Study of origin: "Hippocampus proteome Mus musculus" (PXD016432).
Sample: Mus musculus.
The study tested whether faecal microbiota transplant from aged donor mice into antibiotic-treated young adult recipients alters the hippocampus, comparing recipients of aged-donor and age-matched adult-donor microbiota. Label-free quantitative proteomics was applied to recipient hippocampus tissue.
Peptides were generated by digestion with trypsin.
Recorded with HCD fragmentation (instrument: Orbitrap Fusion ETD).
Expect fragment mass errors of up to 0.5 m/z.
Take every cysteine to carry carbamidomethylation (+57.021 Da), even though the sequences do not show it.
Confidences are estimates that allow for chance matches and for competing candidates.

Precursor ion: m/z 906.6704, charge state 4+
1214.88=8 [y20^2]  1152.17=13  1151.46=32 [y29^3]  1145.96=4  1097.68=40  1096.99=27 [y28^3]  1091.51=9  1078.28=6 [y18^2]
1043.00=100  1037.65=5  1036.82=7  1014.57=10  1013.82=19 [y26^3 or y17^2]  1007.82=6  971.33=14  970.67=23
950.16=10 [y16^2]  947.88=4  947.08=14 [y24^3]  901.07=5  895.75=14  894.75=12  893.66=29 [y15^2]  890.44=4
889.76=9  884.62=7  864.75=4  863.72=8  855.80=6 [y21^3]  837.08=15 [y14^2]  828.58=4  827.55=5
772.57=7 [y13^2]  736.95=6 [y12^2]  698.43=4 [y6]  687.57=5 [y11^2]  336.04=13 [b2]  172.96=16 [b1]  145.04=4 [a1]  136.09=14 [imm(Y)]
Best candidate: (+43.01)-EYYSEADASHCIQQILEAVLHCHQMGVVHR, probability 85%; else another sequence or form, probability 15%
PTMs: carbamylation on the N-terminus
Calculated monoisotopic mass: 3622.6504 Da
Precursor mass error: +0.6 ppm
Explained intensity: 43%
Backbone bonds with an ion: 13 of 29
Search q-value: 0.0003
Order not fixed by the main ion series: Y3-A6, D7-S9, C11-I12, L20-Q24, M25-R30